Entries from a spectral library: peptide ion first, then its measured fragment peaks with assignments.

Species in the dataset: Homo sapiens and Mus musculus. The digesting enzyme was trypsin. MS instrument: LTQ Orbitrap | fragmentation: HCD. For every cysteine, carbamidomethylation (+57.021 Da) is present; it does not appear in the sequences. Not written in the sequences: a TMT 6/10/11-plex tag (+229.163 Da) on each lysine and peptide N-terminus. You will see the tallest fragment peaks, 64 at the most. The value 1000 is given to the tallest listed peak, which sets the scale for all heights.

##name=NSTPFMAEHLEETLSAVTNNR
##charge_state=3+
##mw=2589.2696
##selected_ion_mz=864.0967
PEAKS
mz:110.071 int:1000 (imm. H),
mz:136.076 int:129,
mz:175.119 int:176 (y1),
mz:178.347 int:161,
mz:185.092 int:56,
mz:221.103 int:122,
mz:223.155 int:115 (int(HL-CO)),
mz:230.170 int:311 (tag ion),
mz:245.128 int:67 (int(PF)),
mz:249.098 int:98 (int(EH-H2O)),
mz:251.150 int:118 (int(HL)),
mz:267.108 int:116 (int(EH)),
mz:272.135 int:75 (y2-NH3),
mz:286.139 int:88 (int(STP)),
mz:306.171 int:60,
mz:315.176 int:60,
mz:344.213 int:111 (b1),
mz:362.182 int:77,
mz:376.276 int:61,
mz:431.245 int:175 (b2),
mz:441.209 int:203,
mz:455.281 int:138,
mz:473.328 int:53,
mz:487.226 int:54 (y4-NH3),
mz:488.267 int:54 (y9++),
mz:504.252 int:80 (y4),
mz:504.298 int:101 (a3),
mz:514.282 int:120 (b3-H2O),
mz:526.354 int:71,
mz:532.293 int:494 (b3),
mz:554.350 int:215,
mz:571.365 int:64,
mz:611.371 int:301,
mz:622.799 int:78 (b9++),
mz:623.301 int:118 (b9++ 13C),
mz:674.357 int:73 (y6),
mz:716.335 int:65,
mz:724.455 int:107,
mz:744.364 int:72 (y7-NH3),
mz:748.418 int:133 (a5),
mz:761.389 int:145 (y7),
mz:776.413 int:547 (b5),
mz:797.459 int:60,
mz:839.481 int:600,
mz:872.425 int:85,
mz:874.472 int:103 (y8),
mz:879.459 int:68 (a6),
mz:907.453 int:234 (b6),
mz:908.457 int:240 (b6 13C),
mz:952.566 int:106,
mz:975.521 int:131 (y9),
mz:978.491 int:224 (b7),
mz:1009.587 int:94,
mz:1079.537 int:65 (a8),
mz:1080.541 int:77 (a8 13C),
mz:1104.562 int:122 (y10),
mz:1105.565 int:130 (y10 13C),
mz:1107.533 int:346 (b8),
mz:1108.536 int:425 (b8 13C),
mz:1216.594 int:68,
mz:1233.604 int:199 (y11),
mz:1234.608 int:245 (y11 13C),
mz:1346.688 int:110 (y12),
mz:1347.690 int:181 (y12 13C)
$$$$
Match probability: 99%

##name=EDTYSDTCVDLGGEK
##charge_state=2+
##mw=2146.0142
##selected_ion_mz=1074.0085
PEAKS
mz:136.075 int:85 (imm. Y),
mz:147.689 int:39,
mz:147.697 int:51,
mz:173.149 int:84,
mz:175.118 int:162,
mz:175.156 int:43,
mz:176.159 int:47,
mz:178.345 int:48,
mz:178.351 int:150,
mz:186.152 int:69,
mz:188.159 int:86,
mz:202.070 int:39,
mz:230.065 int:255,
mz:230.169 int:1000 (tag ion),
mz:230.176 int:65,
mz:247.092 int:48,
mz:258.090 int:90,
mz:272.134 int:58,
mz:303.222 int:41,
mz:313.243 int:50,
mz:331.218 int:114 (a1),
mz:358.124 int:387,
mz:359.212 int:105 (b1),
mz:369.122 int:43,
mz:376.275 int:521 (y1),
mz:426.161 int:45,
mz:446.244 int:150 (a2),
mz:471.207 int:122,
mz:474.240 int:328 (b2),
mz:487.307 int:53 (y2-H2O),
mz:503.292 int:95,
mz:504.334 int:275,
mz:525.229 int:39,
mz:547.292 int:52 (a3),
mz:561.271 int:439,
mz:562.339 int:69 (y3),
mz:575.287 int:118 (b3),
mz:603.402 int:120,
mz:604.405 int:127,
mz:619.361 int:123 (y4),
mz:710.355 int:63 (a4),
mz:717.488 int:76,
mz:724.334 int:115,
mz:732.445 int:154 (y5),
mz:738.350 int:72 (b4),
mz:740.330 int:62,
mz:837.417 int:51,
mz:845.546 int:46,
mz:848.487 int:48,
mz:853.411 int:41,
mz:940.410 int:158 (b6),
mz:952.445 int:277,
mz:968.441 int:89,
mz:969.470 int:38,
mz:974.582 int:66,
mz:1057.580 int:74,
mz:1068.484 int:47,
mz:1080.505 int:92,
mz:1089.533 int:57,
mz:1096.500 int:52,
mz:1179.510 int:39,
mz:1180.537 int:57,
mz:1196.536 int:74,
mz:1416.583 int:91
$$$$
Match probability: 99%